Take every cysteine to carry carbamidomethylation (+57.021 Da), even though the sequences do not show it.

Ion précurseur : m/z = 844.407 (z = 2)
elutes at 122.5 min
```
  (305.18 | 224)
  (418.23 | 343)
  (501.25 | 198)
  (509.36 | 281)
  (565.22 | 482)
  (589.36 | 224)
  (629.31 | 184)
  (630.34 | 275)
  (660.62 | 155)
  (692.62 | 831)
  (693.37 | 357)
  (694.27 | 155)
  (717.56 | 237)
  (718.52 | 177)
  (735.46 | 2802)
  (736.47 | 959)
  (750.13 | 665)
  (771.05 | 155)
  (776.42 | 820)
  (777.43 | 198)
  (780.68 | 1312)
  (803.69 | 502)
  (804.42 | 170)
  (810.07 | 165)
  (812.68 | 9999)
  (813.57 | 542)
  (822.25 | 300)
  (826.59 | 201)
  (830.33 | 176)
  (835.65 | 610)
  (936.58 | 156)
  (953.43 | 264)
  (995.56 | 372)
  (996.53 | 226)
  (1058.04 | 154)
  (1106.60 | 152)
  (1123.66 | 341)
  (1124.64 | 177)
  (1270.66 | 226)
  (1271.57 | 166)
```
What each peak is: 509.36 = y4, 735.46 = y6, 995.56 = y8, 1123.66 = y9, 1270.66 = y10, 692.62 = y11(2+), 750.13 = y12(2+), 305.18 = b2, 418.23 = b3, 565.22 = b4, 953.43 = b7, 717.56 = y6-H2O, 822.25 = b6-H2O, 835.65 = p-H2O(2+), 736.47 = y6 M+1, 996.53 = y8 M+1, 1124.64 = y9 M+1, 1271.57 = y10 M+1
Proposed sequence: [Acetyl]-M[Oxidation]DLM[Oxidation]QFLPESFKK (secure)
Modified residues: acetylation on the N-terminus, oxidation on M1 and oxidation on M4 | Chemical formula: C76H118N16O23S2 | Matched intensity: 37% | Source protein: Signal peptidase complex subunit 1 (A0A8W8K4P9) | Location: 1-13 | Measured neutral mass: 1686.799 Da | Order taken from the database: F6-L7, P8-E9, S10-K13

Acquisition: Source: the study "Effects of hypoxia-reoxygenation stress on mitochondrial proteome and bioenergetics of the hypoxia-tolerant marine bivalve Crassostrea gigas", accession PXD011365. Sample: Magallana gigas. The proteins had been digested by trypsin. Fragmentation: CID. Fragment tolerance: 0.5 m/z.